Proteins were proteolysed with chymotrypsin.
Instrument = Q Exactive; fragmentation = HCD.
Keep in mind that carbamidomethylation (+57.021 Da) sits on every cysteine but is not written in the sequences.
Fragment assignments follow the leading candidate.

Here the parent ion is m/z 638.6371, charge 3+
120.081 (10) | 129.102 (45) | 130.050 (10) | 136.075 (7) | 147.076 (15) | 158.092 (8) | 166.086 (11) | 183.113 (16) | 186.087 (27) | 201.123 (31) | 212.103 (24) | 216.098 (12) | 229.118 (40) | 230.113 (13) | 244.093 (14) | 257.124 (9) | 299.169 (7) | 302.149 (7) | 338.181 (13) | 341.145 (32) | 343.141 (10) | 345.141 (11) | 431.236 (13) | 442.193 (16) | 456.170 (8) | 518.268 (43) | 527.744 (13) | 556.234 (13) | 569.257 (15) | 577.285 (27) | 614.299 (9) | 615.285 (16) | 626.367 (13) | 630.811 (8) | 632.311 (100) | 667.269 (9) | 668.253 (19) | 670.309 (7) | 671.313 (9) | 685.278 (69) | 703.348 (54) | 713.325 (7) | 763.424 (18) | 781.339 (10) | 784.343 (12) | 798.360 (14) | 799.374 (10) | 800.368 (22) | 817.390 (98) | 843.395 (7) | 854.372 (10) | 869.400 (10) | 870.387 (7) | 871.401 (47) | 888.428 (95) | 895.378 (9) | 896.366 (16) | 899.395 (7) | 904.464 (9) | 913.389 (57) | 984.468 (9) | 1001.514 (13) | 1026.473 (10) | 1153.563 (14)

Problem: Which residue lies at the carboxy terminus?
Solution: Q (glutamine).

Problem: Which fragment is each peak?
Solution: y5 at 632.311; y7 at 817.390; y8 at 888.428; internal PNETNE at 685.278; b8 at 913.389; y6 at 703.348; y8-NH3 at 871.401; y4 at 518.268; b2 at 229.118; internal PNE at 341.145; a2 at 201.123; internal AN at 186.087; internal PN at 212.103; y7-NH3 at 800.368; y5-NH3 at 615.285; internal PNET at 442.193; b8-NH3 at 896.366; b5 at 569.257; y1 at 147.076; internal NE at 244.093; y3 at 431.236; internal PNETN at 556.234; y9 at 1001.514; internal TN at 216.098; b7 at 784.343; internal NET at 345.141; y1-NH3 at 130.050; y7-H2O at 799.374; b9 at 1026.473; y2-H2O at 257.124; b8-H2O at 895.378; y5-H2O at 614.299; internal AN-CO at 158.092; internal DPNE at 456.170; b6 at 670.309; internal IAN at 299.169; y15(2+) at 843.395

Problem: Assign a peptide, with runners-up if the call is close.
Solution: LDPNETNEIANANSRQQ
Probability: 99%